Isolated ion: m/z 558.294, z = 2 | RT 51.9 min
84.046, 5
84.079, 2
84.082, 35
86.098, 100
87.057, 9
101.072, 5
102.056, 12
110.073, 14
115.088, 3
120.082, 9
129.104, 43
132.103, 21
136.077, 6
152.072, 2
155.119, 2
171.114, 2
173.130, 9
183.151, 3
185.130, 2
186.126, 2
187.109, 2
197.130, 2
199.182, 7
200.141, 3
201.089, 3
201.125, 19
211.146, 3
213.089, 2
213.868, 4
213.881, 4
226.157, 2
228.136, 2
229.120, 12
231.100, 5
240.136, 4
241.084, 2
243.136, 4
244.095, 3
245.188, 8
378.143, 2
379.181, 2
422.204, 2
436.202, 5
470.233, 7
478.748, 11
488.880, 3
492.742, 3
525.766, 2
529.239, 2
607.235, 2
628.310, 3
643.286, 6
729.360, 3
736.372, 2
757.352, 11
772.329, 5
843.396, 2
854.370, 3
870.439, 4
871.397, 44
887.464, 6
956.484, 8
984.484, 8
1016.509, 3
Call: VENREENLL
Confidence in the match: confident
Matched intensity: 57%
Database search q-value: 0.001
Observed mass: 1114.573 Da
Residues the ladder does not order: N3-E5
Labelled peaks:
| m/z | ion |
|---|---|
| 84.05 | immonium E-H2O |
| 86.10 | immonium L/I |
| 87.06 | immonium N |
| 102.06 | immonium E |
| 132.10 | y1+ |
| 200.14 | internal-NL-CO |
| 201.13 | a2+ |
| 228.14 | internal-NL |
| 229.12 | b2+ |
| 244.10 | internal-EN |
| 245.19 | y2+ |
| 379.18 | b6++ |
| 436.20 | b7++ |
| 492.74 | b8++ |
| 529.24 | internal-ENRE |
| 628.31 | b5+ |
| 729.36 | a6+ |
| 757.35 | b6+ |
| 843.40 | a7+ |
| 854.37 | b7-NH3+ |
| 870.44 | y7-NH3+ |
| 871.40 | b7+ |
| 887.46 | y7+ |
| 956.48 | a8+ |
| 984.48 | b8+ |
| 1016.51 | y8+ |

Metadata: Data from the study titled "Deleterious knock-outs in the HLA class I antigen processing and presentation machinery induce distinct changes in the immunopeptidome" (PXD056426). In terms of species, the sample is from Homo sapiens. Sample details: strain: HAP1; material: cultured cells; extract: HLA class I immunopeptides (W6/32 immunoprecipitation). The peptides went into the measurement without being digested by a protease. Acquisition: HCD on Q Exactive HF.